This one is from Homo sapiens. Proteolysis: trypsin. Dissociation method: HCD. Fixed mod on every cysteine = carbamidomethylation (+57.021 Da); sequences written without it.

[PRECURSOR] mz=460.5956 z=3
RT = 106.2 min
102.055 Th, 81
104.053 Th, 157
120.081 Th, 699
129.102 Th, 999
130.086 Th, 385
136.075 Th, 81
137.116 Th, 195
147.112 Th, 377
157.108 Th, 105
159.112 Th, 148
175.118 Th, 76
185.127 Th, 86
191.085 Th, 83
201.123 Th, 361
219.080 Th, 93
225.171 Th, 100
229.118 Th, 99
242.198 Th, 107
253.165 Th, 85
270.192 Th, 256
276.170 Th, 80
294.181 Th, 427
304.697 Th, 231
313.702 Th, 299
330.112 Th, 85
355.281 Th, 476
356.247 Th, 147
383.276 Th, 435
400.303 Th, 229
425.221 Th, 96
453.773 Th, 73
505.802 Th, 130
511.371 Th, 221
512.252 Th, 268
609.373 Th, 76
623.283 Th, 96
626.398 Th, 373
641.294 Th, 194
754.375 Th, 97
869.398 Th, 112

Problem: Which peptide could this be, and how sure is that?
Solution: RLIKDLESMFK
Probability correct: 99%

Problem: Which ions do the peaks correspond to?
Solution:
102.055,E immonium
104.053,M immonium
120.081,F immonium
129.102,y1-H2O
130.086,y1-NH3
147.112,y1
191.085,int(SM-CO)
201.123,int(DL-CO)
219.080,int(SM)
229.118,int(DL)
242.198,a2
253.165,b2-NH3
270.192,b2
276.170,y2-H2O
294.181,y2
304.697,b5-H2O++
313.702,b5++
355.281,a3
383.276,b3
425.221,y3
511.371,b4
512.252,y4
609.373,b5-NH3
623.283,y5-H2O
626.398,b5
641.294,y5
754.375,y6
869.398,y7

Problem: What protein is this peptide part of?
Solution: EF-hand domain-containing protein D1 (EFHD1, Q9BUP0), residues 90 to 100.

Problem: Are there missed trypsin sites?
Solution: Total missed: 2 (after R1 and K4).

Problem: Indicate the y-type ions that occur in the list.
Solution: y1, y2, y3, y4, y5, y6 and y7.

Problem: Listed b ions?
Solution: b2, b3, b4 and b5.